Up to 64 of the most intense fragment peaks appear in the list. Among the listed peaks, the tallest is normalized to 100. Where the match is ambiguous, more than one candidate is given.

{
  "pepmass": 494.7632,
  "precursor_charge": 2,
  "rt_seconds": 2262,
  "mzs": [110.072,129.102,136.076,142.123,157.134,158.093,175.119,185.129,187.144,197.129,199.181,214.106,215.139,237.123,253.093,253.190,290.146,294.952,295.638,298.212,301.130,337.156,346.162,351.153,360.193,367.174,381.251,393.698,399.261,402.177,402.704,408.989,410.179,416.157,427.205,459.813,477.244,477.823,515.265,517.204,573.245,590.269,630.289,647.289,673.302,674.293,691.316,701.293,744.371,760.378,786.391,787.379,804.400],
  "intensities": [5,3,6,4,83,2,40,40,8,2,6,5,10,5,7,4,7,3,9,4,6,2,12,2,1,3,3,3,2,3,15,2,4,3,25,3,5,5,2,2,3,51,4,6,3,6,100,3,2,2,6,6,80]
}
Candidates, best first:
* AIITYHDR (confidence 99%)
Calculated monoisotopic mass: 987.5138 Da
Matched intensity: 89%
Organism: Homo sapiens
Ions assigned: 691.32 (y5), 157.13 (a2), 804.40 (y6), 590.27 (y4), 175.12 (y1), 185.13 (b2), 427.21 (y3), 402.70 (y6++), 346.16 (y5++), 215.14 (int(IT)), 295.64 (y4++), 187.14 (int(IT-CO)), 290.15 (y2), 253.09 (int(HD)), 301.13 (int(YH)), 136.08 (immonium Y), 674.29 (y5-NH3), 787.38 (y6-NH3), 786.39 (y6-H2O), 110.07 (immonium H), 410.18 (y3-NH3), 298.21 (b3), 402.18 (int(TYH)), 673.30 (y5-H2O), 416.16 (int(YHD)), 573.25 (y4-NH3), 393.70 (y6-H2O++), 381.25 (b4-H2O), 158.09 (y1-NH3), 399.26 (b4), 197.13 (int(IT-H2O)), 517.20 (int(TYHD)), 337.16 (y5-H2O++), 515.27 (int(ITYH))

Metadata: This one is from Homo sapiens. Note that fragmentation was by HCD.